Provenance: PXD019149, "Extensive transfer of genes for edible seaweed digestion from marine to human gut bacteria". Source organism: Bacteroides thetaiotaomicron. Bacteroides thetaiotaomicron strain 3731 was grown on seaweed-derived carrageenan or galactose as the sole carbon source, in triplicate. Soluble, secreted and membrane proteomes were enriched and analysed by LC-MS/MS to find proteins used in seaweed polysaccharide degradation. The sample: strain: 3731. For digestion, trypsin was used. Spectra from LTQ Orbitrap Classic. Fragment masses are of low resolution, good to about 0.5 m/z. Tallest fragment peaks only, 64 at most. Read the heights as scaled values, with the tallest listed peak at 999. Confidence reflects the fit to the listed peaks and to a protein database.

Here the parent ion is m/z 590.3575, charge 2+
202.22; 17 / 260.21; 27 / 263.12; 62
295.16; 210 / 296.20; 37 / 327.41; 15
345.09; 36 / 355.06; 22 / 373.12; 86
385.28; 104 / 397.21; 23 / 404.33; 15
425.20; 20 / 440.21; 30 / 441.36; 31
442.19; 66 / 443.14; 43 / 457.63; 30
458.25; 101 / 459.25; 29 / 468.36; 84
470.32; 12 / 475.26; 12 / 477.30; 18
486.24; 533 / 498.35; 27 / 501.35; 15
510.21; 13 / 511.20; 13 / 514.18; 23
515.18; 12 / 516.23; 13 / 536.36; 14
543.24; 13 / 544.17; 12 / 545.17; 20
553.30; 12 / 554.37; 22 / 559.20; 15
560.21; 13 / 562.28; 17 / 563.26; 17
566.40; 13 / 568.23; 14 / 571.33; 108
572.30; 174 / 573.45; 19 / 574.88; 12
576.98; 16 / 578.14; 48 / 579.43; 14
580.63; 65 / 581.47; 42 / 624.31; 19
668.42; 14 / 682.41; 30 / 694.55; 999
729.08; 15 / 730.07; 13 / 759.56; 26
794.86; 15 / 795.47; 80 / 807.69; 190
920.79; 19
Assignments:
694.55	y(6)
486.24	b(5)
807.69	y(7)
385.28	y(3)
458.25	a(5)
373.12	b(4)
468.36	b(5)-H2O
795.47	b(8)
345.09	a(4)
682.41	b(7)
260.21	b(3)
498.35	y(4)
355.06	b(4)-H2O
Ranked matches:
#1 SGDILPVLPLR, 0.99
Error: -1.6 ppm
Matched intensity: 60%
Bonds covered: 5 of 10
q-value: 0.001
From protein: Lon protease (lon, A0AA46UFK1)
Position in protein: 36-46
Protein's organism: Bacteroides thetaiotaomicron